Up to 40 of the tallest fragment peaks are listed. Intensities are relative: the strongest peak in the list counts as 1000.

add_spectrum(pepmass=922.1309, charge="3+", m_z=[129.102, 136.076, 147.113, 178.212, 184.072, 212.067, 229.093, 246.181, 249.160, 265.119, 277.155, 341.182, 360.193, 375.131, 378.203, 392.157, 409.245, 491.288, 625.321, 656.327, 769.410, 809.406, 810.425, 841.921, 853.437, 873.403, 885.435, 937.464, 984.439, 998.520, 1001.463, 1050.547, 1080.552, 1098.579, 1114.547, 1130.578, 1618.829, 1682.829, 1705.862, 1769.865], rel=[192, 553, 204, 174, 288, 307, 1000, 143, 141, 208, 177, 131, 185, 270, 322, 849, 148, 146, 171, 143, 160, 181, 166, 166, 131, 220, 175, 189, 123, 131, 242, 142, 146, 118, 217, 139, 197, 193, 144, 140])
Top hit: NNYLTYIISPDKDLLQTM[Oxidation]SEYVK
ID confidence: 99%
Other contenders: n/a
Modifications: oxidation on M18
Molecular formula: C124H194N28O41S
Theoretical neutral mass: 2763.3677 Da
Error: +1.1 ppm
Explained intensity: 88%
Bond coverage: 13 of 22
Measured neutral mass: 2763.371 Da
Matched peaks: 129.102 y1-H2O, 136.076 imm(Y), 147.113 y1, 212.067 b2-NH3, 229.093 b2, 246.181 y2, 249.160 internal-YL-CO, 265.119 internal-TY, 277.155 internal-YL, 341.182 internal-PDK, 360.193 internal-YLT-H2O, 375.131 b3-NH3, 378.203 internal-YLT, 392.157 b3, 409.245 y3, 491.288 internal-LTYI, 625.321 y5, 809.406 y7-CH4SO, 841.921 y14++, 853.437 y15-CH4SO++, 873.403 y7, 885.435 y15++, 937.464 y8-CH4SO, 984.439 y8-NH3, 998.520 y17++, 1001.463 y8, 1050.547 y9-CH4SO, 1098.579 y19-CH4SO++, 1114.547 y9, 1130.578 y19++, 1618.829 y14-CH4SO, 1682.829 y14, 1705.862 y15-CH4SO, 1769.865 y15

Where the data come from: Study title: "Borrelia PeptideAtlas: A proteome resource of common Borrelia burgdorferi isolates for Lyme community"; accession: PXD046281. Organism: Borreliella burgdorferi.